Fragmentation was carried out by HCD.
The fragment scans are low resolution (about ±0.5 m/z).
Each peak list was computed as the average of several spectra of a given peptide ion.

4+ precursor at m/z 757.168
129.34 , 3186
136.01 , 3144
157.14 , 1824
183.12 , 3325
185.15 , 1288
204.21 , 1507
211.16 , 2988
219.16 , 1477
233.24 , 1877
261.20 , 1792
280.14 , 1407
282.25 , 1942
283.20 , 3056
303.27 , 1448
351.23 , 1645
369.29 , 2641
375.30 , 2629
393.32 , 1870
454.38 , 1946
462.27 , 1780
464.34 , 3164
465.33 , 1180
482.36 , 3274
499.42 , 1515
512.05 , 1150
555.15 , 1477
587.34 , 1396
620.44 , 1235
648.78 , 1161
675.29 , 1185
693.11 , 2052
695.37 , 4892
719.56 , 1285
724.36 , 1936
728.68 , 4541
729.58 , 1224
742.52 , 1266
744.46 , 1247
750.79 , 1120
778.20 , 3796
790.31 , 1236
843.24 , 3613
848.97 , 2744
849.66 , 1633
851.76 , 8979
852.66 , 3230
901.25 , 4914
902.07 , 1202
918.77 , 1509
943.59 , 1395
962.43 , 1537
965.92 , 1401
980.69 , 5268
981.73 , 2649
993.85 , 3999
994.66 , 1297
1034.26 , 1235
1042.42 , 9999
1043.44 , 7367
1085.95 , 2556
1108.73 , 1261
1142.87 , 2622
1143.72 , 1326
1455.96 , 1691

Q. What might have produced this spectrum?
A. PLASLPYNSPGQVFVAFEKPERVPVVGK
Conf.: almost certain
Alternative assignments: none close

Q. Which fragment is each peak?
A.
136.01 imm. Y
183.12 a2
204.21 y2
211.16 b2
282.25 b3
303.27 y3
351.23 b4-H2O
369.29 b4
454.38 a5
464.34 b5-H2O
465.33 b5-H2O 13C
482.36 b5
499.42 y5
555.15 y10(2+)
693.11 y12(2+)
695.37 y19(3+)
724.36 y20(3+) or b7-H2O
728.68 y13(2+)
742.52 b7
778.20 y14(2+)
848.97 y23(3+)
851.76 y15(2+)
901.25 y16(2+)
943.59 b9
980.69 y9
981.73 y9 13C
993.85 y18(2+)
1042.42 y19(2+)
1085.95 y20(2+)
1108.73 y10
1142.87 y21(2+)
1455.96 y13

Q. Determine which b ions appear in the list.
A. b2, b3, b4, b5, b7 and b9.

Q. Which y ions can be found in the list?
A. y2, y3, y5, y9, y10, y12, y13, y14, y15, y16, y18, y19, y20, y21 and y23.

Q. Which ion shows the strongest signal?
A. What appears at m/z 1042.42 is y19(2+), namely the last 19 residues (PGQVFVAFEKPERVPVVGK), charge 2+.

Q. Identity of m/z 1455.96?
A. The peak at m/z 1455.96 belongs to y13, i.e. the last 13 residues (AFEKPERVPVVGK), charge 1+.